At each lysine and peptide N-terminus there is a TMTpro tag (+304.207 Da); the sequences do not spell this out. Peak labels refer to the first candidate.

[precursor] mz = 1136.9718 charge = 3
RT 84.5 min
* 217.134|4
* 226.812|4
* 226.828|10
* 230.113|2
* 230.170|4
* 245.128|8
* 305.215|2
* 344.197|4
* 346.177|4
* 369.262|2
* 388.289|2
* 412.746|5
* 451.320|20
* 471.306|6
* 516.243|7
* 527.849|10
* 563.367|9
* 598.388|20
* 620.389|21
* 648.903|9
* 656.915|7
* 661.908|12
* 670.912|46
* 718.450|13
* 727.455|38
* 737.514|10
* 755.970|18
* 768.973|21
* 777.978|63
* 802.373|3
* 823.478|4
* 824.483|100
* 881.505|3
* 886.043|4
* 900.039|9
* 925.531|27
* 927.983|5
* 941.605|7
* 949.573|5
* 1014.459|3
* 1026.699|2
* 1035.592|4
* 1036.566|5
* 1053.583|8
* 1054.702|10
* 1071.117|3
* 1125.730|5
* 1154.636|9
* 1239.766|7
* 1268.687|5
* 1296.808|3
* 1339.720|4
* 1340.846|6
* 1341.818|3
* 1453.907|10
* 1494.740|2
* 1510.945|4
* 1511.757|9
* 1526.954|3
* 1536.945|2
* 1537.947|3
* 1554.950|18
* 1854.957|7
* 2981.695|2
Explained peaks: int. PF-CO 217.134; int. TQ 230.113; int. PF 245.128; intact tag 305.215; int. PFV 344.197; int. TPF 346.177; b1++ 369.262; y4++ 412.746; y1+ 451.320; b3++ 471.306; int. PFVGD 516.243; b4++ 527.849; b5++ 563.367; y2+ 598.388; b6++ 620.389; b7-H2O++ 661.908; b7++ 670.912; b8-H2O++ 718.450; b8++ 727.455; b1+ 737.514; b9-H2O++ 768.973; b9++ 777.978; y4+ 824.483; b11++ 900.039; y5+ 925.531; y14++ 927.983; b3+ 941.605; b12++ 949.573; b14++ 1035.592; y6-NH3+ 1036.566; y6+ 1053.583; b15++ 1071.117; b5+ 1125.730; y7+ 1154.636; b6+ 1239.766; y8+ 1268.687; y9+ 1339.720; b8+ 1453.907; y11-NH3+ 1494.740; y11+ 1511.757; a9+ 1526.954; b9-H2O+ 1536.945; b9-H2O+ iso1 1537.947; b9+ 1554.950; y14+ 1854.957
What it could be:
#1 KGFIANTLTPFVGDANTQTPEFK: very high, 99%
Mods: only the fixed ones; Elemental formula: C138[13C]21H249N31[15N]6O44; Matched intensity: 85%; Bonds covered: 18 of 22; Measured neutral mass: 3407.894 Da; Residues the ladder does not order: G2-F3, P10-F11, G13-D14, P20-E21

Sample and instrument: enzyme=trypsin. Which instrument? Orbitrap Fusion Lumos.